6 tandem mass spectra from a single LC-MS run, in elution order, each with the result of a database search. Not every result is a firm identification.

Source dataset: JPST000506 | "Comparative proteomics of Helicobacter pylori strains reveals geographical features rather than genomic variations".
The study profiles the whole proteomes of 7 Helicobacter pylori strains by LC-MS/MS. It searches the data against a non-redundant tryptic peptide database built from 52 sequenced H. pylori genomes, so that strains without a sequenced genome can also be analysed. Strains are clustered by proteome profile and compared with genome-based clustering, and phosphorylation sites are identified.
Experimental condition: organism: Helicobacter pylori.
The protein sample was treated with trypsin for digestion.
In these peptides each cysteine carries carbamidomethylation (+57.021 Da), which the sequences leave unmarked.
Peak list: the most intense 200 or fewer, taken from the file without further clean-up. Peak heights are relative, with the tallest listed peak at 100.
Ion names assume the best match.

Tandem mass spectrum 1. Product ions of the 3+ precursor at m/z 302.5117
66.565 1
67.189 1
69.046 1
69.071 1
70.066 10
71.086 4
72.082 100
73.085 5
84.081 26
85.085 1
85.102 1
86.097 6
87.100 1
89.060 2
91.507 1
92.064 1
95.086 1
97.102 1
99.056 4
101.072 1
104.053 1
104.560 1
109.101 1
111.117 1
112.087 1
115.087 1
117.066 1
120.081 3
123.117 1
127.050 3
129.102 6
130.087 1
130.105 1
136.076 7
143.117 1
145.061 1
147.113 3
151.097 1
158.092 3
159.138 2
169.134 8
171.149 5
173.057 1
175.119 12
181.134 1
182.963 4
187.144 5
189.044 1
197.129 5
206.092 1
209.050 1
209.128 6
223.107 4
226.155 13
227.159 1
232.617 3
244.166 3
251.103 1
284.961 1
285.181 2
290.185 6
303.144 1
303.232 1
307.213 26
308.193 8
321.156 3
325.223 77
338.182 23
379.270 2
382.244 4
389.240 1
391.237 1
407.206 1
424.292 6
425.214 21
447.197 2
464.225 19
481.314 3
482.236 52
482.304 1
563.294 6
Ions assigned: y1 +R 175.119, y2 +Y 338.182, y3 +S 425.214, y4 +G 482.236, b2 +KP 226.155, b3 +V 325.223, b4 +V 424.292, b5 +G 481.314, y1-NH3 158.092, y2-NH3 321.156, y3-H2O 407.206, y4-H2O 464.225, y4-H2O++ 232.617, y5-H2O 563.294, b2-NH3 209.128, b3-H2O 307.213, b3-NH3 308.193, int(GS-CO) 117.066, int(GS-H2O) 127.050, int(GS) 145.061, int(PV-CO) 169.134, int(PV) 197.129, int(SY-CO) 223.107, int(SY) 251.103, Imm-P 70.066, Imm-V 72.082, Imm-K-NH3 84.081, Imm-R-NH3 112.087, Imm-Y 136.076, Imm-V iso1 73.085, Imm-K-NH3 iso1 85.085, b2 iso1 227.159
Proposed peptide: KPVVGSYR
How sure: 0.99
Also possible: n/a

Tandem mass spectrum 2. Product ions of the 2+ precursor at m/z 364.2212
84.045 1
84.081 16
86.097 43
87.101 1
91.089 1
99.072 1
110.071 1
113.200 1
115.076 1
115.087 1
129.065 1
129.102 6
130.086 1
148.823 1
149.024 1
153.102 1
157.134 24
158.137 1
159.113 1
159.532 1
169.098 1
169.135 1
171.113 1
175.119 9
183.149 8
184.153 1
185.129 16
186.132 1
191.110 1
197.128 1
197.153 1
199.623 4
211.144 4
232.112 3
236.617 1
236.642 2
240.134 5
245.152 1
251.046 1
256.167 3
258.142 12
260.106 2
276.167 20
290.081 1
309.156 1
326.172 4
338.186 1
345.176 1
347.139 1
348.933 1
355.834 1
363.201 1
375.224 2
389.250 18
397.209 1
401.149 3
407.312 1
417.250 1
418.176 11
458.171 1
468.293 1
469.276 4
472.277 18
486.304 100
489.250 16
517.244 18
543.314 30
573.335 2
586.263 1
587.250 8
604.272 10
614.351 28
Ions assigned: y3 +VEK 375.224, y4 +P 472.277, y4++ 236.642, y5 +A 543.314, y6 +A 614.351, b2 +LA 185.129, b3 +A 256.167, y1-H2O 129.102, y1-NH3 130.086, y2-H2O 258.142, a2 157.134, int(AAP) 240.134, int(PVE) 326.172, int(APVE) 397.209, Imm-E-H2O 84.045, Imm-K-NH3 84.081, Imm-L/I 86.097, Imm-L/I iso1 87.101, a2 iso1 158.137, b2 iso1 186.132
Proposed peptide: LAAPVEK
How sure: 0.60
Also possible: n/a

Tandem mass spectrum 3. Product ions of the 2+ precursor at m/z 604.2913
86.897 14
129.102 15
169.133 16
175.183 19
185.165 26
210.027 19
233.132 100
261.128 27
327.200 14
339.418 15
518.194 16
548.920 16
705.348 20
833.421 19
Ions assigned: y6 705.348, y7 +Q 833.421, b2 +M(+15.99)I 261.128, a2 233.132
Proposed peptide: M(+15.99)INQSSELNR
How sure: 0.90
Also possible: n/a

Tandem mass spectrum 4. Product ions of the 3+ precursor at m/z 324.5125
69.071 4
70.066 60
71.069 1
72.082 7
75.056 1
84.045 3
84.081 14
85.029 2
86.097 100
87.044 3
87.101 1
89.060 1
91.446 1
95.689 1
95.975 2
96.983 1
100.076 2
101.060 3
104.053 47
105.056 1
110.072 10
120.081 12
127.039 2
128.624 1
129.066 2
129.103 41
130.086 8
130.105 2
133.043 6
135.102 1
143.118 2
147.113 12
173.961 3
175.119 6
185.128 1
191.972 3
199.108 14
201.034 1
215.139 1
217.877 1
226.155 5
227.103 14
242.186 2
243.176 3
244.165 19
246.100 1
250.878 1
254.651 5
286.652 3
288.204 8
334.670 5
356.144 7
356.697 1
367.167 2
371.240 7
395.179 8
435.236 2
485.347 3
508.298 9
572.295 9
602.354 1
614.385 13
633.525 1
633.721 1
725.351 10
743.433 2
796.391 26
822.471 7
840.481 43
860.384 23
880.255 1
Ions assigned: y1 +K 147.113, y2 +P 244.165, y4 +LK 485.347, y4++ 243.176, y5 +E 614.385, y6 +E 743.433, y7 +P 840.481, y1-H2O 129.103, y1-NH3 130.086, y2-H2O 226.155, y7-H2O 822.471, int(PE-CO) 199.108, int(PE) 227.103, int(LK) 242.186, int(PEE) 356.144, Imm-P 70.066, Imm-E-H2O 84.045, Imm-K-NH3 84.081, Imm-L/I 86.097, Imm-M 104.053, Imm-P iso1 71.069, Imm-L/I iso1 87.101, Imm-M iso1 105.056, y1-H2O iso1 130.105
Proposed peptide: MPEELKPK
How sure: 0.99
Also possible: n/a

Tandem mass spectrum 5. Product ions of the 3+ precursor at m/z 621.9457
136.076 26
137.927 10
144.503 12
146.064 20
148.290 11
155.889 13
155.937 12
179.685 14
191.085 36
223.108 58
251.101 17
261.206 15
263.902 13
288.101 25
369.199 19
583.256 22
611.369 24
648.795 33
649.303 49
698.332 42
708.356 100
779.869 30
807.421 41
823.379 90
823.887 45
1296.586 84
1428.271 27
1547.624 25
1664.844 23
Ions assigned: y3 +HGR 369.199, y6 +HTT 708.356, y7 +V 807.421, y11 1296.586, y11++ 648.795, y12++ +V 698.332, y13++ +Y 779.869, y14++ +S 823.379, y10-NH3++ 583.256, b3-H2O 288.101, a2 191.085, int(SY-CO) 223.108, int(SY) 251.101, Imm-Y 136.076, y14++ iso1 823.887
Proposed peptide: MSSYVNCNTVHTTHGR
How sure: 0.90
Also possible: n/a

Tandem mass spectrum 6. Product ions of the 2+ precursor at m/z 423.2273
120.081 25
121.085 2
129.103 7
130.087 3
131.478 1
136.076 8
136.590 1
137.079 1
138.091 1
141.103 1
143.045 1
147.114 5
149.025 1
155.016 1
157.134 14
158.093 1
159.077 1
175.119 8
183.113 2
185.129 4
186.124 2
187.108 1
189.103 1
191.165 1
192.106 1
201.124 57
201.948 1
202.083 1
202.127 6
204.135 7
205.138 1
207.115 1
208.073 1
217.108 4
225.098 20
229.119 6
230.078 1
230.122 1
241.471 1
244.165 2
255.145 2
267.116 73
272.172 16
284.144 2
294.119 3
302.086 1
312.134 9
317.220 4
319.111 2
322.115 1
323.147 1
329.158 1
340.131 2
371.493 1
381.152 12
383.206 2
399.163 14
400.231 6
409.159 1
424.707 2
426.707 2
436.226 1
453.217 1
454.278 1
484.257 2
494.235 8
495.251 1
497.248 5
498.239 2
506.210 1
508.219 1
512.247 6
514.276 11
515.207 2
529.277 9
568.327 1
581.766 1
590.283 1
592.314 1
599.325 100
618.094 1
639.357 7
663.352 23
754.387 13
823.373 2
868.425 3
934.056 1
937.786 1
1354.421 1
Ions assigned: none
Proposed peptide: unassigned